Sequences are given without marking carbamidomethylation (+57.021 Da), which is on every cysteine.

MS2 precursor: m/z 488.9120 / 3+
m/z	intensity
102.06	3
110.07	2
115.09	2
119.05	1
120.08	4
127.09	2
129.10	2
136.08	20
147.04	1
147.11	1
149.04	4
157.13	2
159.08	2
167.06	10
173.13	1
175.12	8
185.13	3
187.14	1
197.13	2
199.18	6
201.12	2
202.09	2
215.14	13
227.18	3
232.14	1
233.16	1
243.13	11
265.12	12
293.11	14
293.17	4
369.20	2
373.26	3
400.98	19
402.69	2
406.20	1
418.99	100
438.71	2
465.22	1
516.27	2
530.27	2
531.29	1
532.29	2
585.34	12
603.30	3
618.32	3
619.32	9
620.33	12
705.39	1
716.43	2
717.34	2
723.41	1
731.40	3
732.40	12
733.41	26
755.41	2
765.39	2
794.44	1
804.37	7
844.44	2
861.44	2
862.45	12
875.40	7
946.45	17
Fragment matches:
175.12 y1
232.14 y2
369.20 y3
516.27 y4
603.30 y5
717.34 y6
804.37 y7
402.69 y7++
875.40 y8
946.45 y9
530.27 y10++
293.11 b2
406.20 b3
265.12 a2
102.06 immonium E
110.07 immonium H
120.08 immonium F
136.08 immonium Y
Best candidate: YEIIAASNSFHGR (near certain, 99%)
Modifications: none; Elemental formula: C65H97N19O20; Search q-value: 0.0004; Precursor neutral mass: 1463.714 Da; Residues the ladder does not order: Y1-E2

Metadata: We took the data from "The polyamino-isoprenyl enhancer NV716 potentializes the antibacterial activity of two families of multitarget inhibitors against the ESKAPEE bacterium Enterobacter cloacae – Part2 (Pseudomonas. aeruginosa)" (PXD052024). In terms of species, the sample is from Pseudomonas aeruginosa BWHPSA046. Recorded for this sample: strain: PAO1; material: total cell lysate; extract: streptavidin enrichment of desthiobiotin-clicked proteins. Peptides were produced with trypsin as the protease. Measurements were performed with Q Exactive Plus as the instrument. Fragment m/z values are singly charged equivalents where a charge could be assigned, and as recorded otherwise.